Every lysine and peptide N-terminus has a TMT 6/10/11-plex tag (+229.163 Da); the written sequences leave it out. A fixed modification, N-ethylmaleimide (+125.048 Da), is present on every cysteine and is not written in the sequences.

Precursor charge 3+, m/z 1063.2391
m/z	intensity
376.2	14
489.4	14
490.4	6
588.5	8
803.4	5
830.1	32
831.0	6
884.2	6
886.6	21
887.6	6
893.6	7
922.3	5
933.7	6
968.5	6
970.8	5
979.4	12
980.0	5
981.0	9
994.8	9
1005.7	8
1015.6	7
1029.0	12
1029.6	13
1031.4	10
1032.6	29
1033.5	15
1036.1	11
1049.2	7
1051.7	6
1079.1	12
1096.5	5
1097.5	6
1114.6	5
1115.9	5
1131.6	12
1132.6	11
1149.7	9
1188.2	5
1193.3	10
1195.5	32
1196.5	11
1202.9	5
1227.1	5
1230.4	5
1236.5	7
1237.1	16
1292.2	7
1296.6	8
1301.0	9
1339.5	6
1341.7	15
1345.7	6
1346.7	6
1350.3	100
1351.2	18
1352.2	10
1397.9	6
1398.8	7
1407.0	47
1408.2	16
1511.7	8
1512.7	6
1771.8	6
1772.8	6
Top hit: TGPPGEEAQVTSQFIADVVDNSQVIK
Match probability: 99%
Runners-up: none in contention
Mods: only the fixed ones
Molecular formula: C134[13C]8H229N33[15N]2O47
Theoretical neutral mass: 3186.6814 Da
Error: +4.4 ppm
Explained intensity: 65%
Cleavages seen: 16 of 25
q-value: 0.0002
Source protein: Exosome complex component RRP43 (Exosc8, Q9D753)
Residues: 95-120
Residues the ladder does not order: T1-A8, S12-Q13, D20-N21
Peak annotations:
b24++	1350.3
b25++	1407.0
b14++	830.1
b10+	1195.5
y7+	1032.6
b15++	886.6
b22++	1237.1
y7+ iso1	1033.5
y1+	376.2
y2+	489.4
b17++	979.4
y8+	1131.6
b18++	1029.0
b10+ iso1	1196.5
b21++	1193.3
b23++	1301.0
y3+	588.5
b11+	1296.6
b13+	1511.7
y11-H2O+	1398.8
y7-NH3+	1015.6
y10+	1345.7
b25-H2O++	1397.9
b13+ iso1	1512.7
b15+ iso1	1772.8
b15+	1771.8
y10+ iso1	1346.7
b8+	968.5
y2+ iso1	490.4
y5+	803.4
b16++	922.3
y8-NH3+	1114.6
b9+	1096.5

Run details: Species sampled: Mus musculus. Cleavage enzyme: trypsin. MS/MS on LTQ Orbitrap Velos, fragmentation by CID. Fragments were measured at unit resolution, so match them within 0.5 m/z.